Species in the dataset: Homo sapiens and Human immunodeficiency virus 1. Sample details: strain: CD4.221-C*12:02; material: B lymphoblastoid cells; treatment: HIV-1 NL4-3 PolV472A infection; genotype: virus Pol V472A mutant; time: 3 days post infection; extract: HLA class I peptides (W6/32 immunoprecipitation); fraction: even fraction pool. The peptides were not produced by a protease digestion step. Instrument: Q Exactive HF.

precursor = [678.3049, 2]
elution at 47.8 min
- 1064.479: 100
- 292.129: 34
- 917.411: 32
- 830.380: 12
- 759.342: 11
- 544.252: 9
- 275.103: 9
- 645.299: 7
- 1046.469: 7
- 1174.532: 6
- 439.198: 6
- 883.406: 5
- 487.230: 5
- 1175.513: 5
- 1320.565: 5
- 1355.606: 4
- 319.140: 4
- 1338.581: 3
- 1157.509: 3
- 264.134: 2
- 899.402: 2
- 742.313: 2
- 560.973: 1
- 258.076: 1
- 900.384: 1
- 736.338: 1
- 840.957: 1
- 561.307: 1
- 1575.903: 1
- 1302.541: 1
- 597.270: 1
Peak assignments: y2 at 319.140, y4 at 487.230, y5 at 544.252, y6 at 645.299, y7 at 759.342, y8 at 830.380, y9 at 917.411, y10 at 1064.479, b2 at 292.129, b3 at 439.198, b5 at 597.270, b11 at 1174.532, y7-NH3 at 742.313, y9-H2O at 899.402, y9-NH3 at 900.384, y10-H2O at 1046.469, y11-NH3 at 1175.513, b2-NH3 at 275.103, b11-NH3 at 1157.509, a2 at 264.134, p at 1355.606
ID: YQFSANTGPAHY
How sure: 99%
Close rivals: -
Modifications: none; Matched intensity: 92%; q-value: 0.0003; Protein match: Dual specificity tyrosine-phosphorylation-regulated kinase 1A (DYRK1A, Q13627); Taxon: Homo sapiens; Order not shown by the fragments: Y1-Q2, P9-A10